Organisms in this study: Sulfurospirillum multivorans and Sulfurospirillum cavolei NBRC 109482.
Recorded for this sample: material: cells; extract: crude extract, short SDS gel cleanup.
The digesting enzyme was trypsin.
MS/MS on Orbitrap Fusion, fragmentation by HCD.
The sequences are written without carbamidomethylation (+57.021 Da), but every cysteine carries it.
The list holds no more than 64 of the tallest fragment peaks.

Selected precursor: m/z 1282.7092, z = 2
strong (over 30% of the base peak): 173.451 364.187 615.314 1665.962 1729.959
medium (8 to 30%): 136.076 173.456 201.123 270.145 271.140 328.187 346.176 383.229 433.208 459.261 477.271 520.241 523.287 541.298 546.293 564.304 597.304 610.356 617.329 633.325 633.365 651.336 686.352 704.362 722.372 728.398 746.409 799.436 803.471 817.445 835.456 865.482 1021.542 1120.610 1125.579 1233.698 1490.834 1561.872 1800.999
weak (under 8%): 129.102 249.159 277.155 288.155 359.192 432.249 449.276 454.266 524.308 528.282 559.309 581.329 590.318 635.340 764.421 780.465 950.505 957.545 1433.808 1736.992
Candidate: SLYISSLAPAAGSLIVAM[+15.9949]GIMELLK (prob. 0.99)
Modifications: oxidation on M18; Elemental formula: C116H198N26O34S2; Calculated mass: 2563.4005 Da; Precursor mass error: +1.3 ppm; Matched intensity: 58%; Bonds covered: 16 of 24; Species: Sulfurospirillum multivorans; Observed mass: 2563.404 Da; Order not shown by the fragments: S1-L2, P9-A10, S13-L14, G19-I20, M21-K25
Interpreted peaks:
129.10 y_1-H2O+
136.08 imm(Y)
201.12 b_2+
249.16 LY-CO internal
270.15 ISS-H2O internal
277.16 LY internal
288.16 ISS internal
346.18 b_3-H2O+
359.19 SSLA internal
364.19 b_3+
449.28 a_4+
459.26 b_4-H2O+
477.27 b_4+
546.29 b_5-H2O+
564.30 b_5+
633.33 b_6-H2O+
633.37 y_5+
651.34 b_6+
746.41 b_7-H2O+
764.42 b_7+
803.47 y_7+
817.45 b_8-H2O+
835.46 b_8+
865.48 y_17++
950.51 y_8+
957.55 y_19++
1021.54 y_9+
1120.61 y_10+
1233.70 y_11+
1433.81 y_13+
1490.83 y_14+
1561.87 y_15+
1665.96 y_17-CH4SO+
1729.96 y_17+
1736.99 y_18-CH4SO+
1801.00 y_18+